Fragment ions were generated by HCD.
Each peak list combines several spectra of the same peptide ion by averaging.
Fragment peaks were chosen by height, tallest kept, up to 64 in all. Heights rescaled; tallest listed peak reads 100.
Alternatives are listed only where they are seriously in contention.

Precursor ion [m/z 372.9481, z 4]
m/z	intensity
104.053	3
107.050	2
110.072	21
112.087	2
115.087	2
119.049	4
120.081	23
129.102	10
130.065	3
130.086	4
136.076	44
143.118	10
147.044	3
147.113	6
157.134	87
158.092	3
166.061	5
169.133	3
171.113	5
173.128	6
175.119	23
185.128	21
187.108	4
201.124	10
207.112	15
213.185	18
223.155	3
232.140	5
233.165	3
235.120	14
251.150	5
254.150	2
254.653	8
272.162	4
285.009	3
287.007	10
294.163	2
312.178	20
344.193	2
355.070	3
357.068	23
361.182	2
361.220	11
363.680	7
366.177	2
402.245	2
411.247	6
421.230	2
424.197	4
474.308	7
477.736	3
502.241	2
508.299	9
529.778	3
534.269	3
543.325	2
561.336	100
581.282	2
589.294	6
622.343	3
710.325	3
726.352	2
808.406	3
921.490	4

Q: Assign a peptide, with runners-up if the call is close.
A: VAYPHLADNPVHR
Estimated confidence: 0.99

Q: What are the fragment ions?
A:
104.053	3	n/a
107.050	2	n/a
110.072	21	Imm-H
112.087	2	Imm-R-NH3
115.087	2	n/a
119.049	4	n/a
120.081	23	n/a
129.102	10	n/a
130.065	3	n/a
130.086	4	n/a
136.076	44	Imm-Y
143.118	10	a(2)
147.044	3	n/a
147.113	6	n/a
157.134	87	n/a
158.092	3	y(1)-NH3
166.061	5	n/a
169.133	3	n/a
171.113	5	b(2)
173.128	6	n/a
175.119	23	y(1)
185.128	21	n/a
187.108	4	n/a
201.124	10	n/a
207.112	15	n/a
213.185	18	n/a
223.155	3	n/a
232.140	5	n/a
233.165	3	n/a
235.120	14	n/a
251.150	5	n/a
254.150	2	n/a
254.653	8	y(4)++
272.162	4	n/a
285.009	3	n/a
287.007	10	n/a
294.163	2	y(2)-H2O
312.178	20	y(2)
344.193	2	n/a
355.070	3	n/a
357.068	23	n/a
361.182	2	n/a
361.220	11	n/a
363.680	7	n/a
366.177	2	n/a
402.245	2	n/a
411.247	6	y(3)
421.230	2	n/a
424.197	4	n/a
474.308	7	n/a
477.736	3	n/a
502.241	2	n/a
508.299	9	y(4)
529.778	3	y(9)++
534.269	3	internal-PHLAD
543.325	2	n/a
561.336	100	n/a
581.282	2	n/a
589.294	6	n/a
622.343	3	y(5)
710.325	3	n/a
726.352	2	n/a
808.406	3	y(7)
921.490	4	y(8)

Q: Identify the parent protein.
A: Succinyl-diaminopimelate desuccinylase (dapE, P0AED7), residues 194 to 206.